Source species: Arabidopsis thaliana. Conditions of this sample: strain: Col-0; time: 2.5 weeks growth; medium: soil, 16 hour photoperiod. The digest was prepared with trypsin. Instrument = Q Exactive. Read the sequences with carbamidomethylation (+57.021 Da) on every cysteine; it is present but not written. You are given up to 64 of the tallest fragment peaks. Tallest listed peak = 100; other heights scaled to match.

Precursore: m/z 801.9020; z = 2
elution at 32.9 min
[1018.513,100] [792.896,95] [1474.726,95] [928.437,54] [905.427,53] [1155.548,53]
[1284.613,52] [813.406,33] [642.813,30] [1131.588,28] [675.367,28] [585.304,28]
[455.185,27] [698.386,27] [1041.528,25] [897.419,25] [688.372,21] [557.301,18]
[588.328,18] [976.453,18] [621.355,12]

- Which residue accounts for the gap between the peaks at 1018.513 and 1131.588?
  Here the gap is 113.075, a match for leucine or isoleucine (L/I) with its residue mass of 113.084.

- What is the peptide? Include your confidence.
  KGDGNILDDLNEATK, probability 99%

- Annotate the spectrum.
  [(675.367, "y6"), (905.427, "y8"), (1018.513, "y9"), (1131.588, "y10"), (1474.726, "y14"), (585.304, "b6"), (698.386, "b7"), (813.406, "b8"), (928.437, "b9"), (1041.528, "b10"), (1155.548, "b11"), (1284.613, "b12"), (642.813, "b12^2"), (557.301, "y10-18^2"), (455.185, "b5-17"), (792.896, "p-18^2")]

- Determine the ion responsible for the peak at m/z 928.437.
  m/z 928.437 represents b9, namely the first 9 residues (KGDGNILDD), charge 1+.

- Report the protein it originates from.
  Protein COLD-REGULATED 15A, chloroplastic (COR15A, Q42512), residues 52 to 66; it is shared, with other genes numbering 1.

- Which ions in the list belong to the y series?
  y6, y8, y9, y10 and y14.